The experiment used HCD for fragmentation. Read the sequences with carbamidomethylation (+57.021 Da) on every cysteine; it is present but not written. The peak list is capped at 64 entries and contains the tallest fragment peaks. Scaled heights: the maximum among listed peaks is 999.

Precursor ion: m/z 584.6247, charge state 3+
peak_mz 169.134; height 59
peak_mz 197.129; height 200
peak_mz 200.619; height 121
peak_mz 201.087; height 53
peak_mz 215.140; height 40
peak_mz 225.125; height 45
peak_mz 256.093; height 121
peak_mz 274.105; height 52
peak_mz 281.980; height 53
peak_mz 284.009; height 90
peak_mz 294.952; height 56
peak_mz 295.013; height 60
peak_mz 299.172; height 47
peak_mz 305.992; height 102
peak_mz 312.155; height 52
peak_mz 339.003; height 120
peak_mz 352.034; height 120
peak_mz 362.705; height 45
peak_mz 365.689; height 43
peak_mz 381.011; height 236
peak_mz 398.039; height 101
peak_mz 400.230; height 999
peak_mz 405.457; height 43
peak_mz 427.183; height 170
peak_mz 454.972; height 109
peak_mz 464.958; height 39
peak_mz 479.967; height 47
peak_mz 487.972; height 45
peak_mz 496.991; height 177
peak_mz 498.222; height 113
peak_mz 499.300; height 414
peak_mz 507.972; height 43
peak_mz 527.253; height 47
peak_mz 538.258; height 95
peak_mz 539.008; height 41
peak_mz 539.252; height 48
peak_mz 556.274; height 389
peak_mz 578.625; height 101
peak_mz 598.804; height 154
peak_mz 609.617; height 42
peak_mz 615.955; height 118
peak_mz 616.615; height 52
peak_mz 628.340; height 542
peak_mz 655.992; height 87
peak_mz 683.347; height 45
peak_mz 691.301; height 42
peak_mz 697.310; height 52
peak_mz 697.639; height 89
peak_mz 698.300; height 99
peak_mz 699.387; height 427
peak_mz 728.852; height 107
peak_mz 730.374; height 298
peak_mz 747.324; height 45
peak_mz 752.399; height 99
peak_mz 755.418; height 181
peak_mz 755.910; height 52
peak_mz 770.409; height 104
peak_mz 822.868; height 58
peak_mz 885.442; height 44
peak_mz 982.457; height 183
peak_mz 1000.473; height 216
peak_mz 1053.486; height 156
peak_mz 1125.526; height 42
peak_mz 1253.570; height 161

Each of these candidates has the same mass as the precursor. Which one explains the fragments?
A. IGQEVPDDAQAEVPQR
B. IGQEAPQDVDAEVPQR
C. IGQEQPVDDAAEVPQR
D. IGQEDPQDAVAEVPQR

(C)

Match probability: 0.99
Peak assignments: y3 400.230; y5 628.340; y6 699.387; y4 499.300; b5 556.274; y9 1000.473; PV internal 197.129; b9 982.457; PVDD internal 427.183; b12 1253.570; b10 1053.486; y11^2 598.804; y3^2 200.619; PVDDA internal 498.222; y7 770.409; prec-H2O^3 578.625; b7 752.399; b5-H2O 538.258; PV-CO internal 169.134; AE internal 201.087; PVD internal 312.155; b5-NH3 539.252; b3 299.172; y8 885.442